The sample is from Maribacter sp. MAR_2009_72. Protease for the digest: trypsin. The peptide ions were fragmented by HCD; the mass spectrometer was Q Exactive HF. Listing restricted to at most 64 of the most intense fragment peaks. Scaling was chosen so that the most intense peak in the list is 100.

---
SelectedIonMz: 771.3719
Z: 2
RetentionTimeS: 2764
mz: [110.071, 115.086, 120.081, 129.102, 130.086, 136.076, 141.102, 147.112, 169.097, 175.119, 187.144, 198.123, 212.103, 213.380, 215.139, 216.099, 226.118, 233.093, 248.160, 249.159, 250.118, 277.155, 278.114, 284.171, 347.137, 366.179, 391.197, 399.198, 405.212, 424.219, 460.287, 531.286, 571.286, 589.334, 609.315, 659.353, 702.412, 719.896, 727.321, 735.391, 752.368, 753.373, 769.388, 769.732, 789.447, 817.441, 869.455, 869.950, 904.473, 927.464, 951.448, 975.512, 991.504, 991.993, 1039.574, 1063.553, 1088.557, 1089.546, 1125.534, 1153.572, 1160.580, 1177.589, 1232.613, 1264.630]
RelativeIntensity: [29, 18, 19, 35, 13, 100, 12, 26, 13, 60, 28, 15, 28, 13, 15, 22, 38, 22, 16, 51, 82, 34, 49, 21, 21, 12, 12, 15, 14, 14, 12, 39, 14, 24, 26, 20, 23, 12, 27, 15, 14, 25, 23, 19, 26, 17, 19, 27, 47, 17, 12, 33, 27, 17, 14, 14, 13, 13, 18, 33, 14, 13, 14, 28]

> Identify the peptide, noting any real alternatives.
NYSNYQLFLDHK, probability 0.99

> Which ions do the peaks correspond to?
147.112	y1
284.171	y2
399.198	y3
659.353	y5
1063.553	y8
1177.589	y9
1264.630	y10
278.114	b2
129.102	y1-H2O
130.086	y1-NH3
1160.580	y9-NH3
347.137	b3-H2O
1125.534	b9-H2O
250.118	a2
366.179	internal-LDH
405.212	internal-YQL
110.071	imm H
120.081	imm F
136.076	imm Y

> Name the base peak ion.
mz=136.076; ion=imm Y; description=the immonium ion of tyrosine